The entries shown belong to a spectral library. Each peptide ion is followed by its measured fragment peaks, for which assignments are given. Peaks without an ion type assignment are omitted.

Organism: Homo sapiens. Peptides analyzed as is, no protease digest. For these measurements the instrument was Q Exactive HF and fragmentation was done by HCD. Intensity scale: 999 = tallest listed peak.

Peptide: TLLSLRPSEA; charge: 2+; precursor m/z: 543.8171
872.490|492(y8) 854.477|25(y8-H2O) 759.405|320(y7) 672.372|70(y6)
559.288|45(y5) 470.313|35(internal LSLR) 403.186|66(y4) 357.228|24(internal SLR)
217.084|27(internal SE) 215.141|425(b2) 201.125|29(internal LS) 201.089|43(y2-H2O)
197.130|33(b2-H2O) 187.146|999(a2) 173.130|24(internal LS-CO) 102.056|34(immonium E)
86.098|310(immonium L/I) 84.046|47(immonium E-H2O)
Assignment confidence: confident, 99%

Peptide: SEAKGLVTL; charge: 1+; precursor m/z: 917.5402
899.527|73(prec-H2O) 786.444|140(b8) 768.431|76(b8-H2O) 701.460|198(y7)
685.394|824(b7) 667.382|115(b7-H2O) 657.398|323(a7) 630.423|301(y6)
586.324|999(b6) 568.315|116(b6-H2O) 558.329|460(a6) 473.240|542(b5)
455.229|293(b5-H2O) 416.217|189(b4) 398.280|473(internal KGLV) 398.207|81(b4-H2O)
371.232|104(internal GLVT) 370.247|147(internal AKGL) 299.210|118(internal KGL) 288.121|318(b3)
270.183|182(internal GLV) 233.152|114(y2) 217.084|417(b2) 200.141|962(internal AK)
171.114|91(internal GL) 84.082|985(immonium K-NH3) 72.082|89(immonium V)
Assignment confidence: confident, 99%

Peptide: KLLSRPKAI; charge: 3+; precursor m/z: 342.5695
784.511|76(y7) 671.425|149(y6) 449.306|64(y8^2) 392.758|74(y7^2)
336.893|99(prec-NH3^3) 132.103|109(y1) 86.098|999(immonium L/I) 84.082|823(immonium K-NH3)
Assignment confidence: probable, 90%
Other contenders: LKLARQIAL [unlikely, 5%]

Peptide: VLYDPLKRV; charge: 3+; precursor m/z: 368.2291
890.517|53(y7) 727.452|199(y6) 612.424|782(y5) 595.397|29(y5-NH3)
515.371|143(y4) 502.305|140(y8^2) 445.762|213(y7^2) 402.286|171(y3)
392.185|72(internal LYD) 364.230|176(y6^2) 306.716|999(y5^2) 279.100|161(internal YD)
277.157|86(internal LY) 274.190|38(y2) 251.105|170(internal YD-CO) 249.162|379(internal LY-CO)
213.162|99(b2) 211.146|30(internal PL) 185.166|478(a2) 183.151|89(internal PL-CO)
136.077|508(immonium Y) 86.098|979(immonium L/I) 84.082|43(immonium K-NH3)
Assignment confidence: confident, 99%